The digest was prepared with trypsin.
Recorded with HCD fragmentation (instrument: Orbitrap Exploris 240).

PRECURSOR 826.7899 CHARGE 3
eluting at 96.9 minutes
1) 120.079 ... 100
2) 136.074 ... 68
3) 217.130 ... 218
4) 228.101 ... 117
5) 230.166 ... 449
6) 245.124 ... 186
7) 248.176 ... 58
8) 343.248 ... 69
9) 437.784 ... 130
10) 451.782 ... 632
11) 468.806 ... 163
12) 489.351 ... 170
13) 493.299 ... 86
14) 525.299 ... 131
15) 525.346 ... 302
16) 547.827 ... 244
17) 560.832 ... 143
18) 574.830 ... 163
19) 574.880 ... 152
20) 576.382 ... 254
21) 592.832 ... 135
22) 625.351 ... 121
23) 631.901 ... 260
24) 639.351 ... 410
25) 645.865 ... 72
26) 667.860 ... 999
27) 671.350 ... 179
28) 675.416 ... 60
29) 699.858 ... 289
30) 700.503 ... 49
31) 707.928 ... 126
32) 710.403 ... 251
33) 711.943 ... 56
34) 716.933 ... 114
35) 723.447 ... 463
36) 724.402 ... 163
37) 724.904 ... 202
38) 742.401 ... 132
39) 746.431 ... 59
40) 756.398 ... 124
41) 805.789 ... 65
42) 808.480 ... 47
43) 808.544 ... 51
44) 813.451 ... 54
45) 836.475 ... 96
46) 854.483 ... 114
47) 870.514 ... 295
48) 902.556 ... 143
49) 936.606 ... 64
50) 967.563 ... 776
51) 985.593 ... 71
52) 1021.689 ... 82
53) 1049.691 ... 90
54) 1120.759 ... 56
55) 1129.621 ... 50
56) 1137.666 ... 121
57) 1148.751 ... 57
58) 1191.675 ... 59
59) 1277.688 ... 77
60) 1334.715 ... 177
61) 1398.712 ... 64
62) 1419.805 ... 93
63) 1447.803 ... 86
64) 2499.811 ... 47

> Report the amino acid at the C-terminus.
L/I = leucine or isoleucine.

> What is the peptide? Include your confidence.
(+229.16)-LK(+229.16)SDM(+15.99)YEGLPFFSK(+229.16)L
ID confidence: secure, 99%

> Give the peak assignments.
y2 +K(+229.16)L (489.351), y3 +S (576.382), y4 +F (723.447), y5 +F (870.514), y6 +P (967.563), y8 +GL (1137.666), b1 +(+229.16)-L (343.248), b2 +K(+229.16) (700.503), b4 +SD (902.556), b4 2+ (451.782), b5 2+ +M(+15.99) (525.299), b7 2+ +YE (671.350), b8 +G (1398.712), b8 2+ (699.858), b9 2+ +L (756.398), y9-NH3 2+ (625.351), b5-CH4SO (985.593), b7-CH4SO (1277.688), b8-CH4SO (1334.715), b9-CH4SO (1447.803), int PFFSK(+229.16) (836.475), Imm-F (120.079), Imm-Y (136.074), cleaved tag (230.166)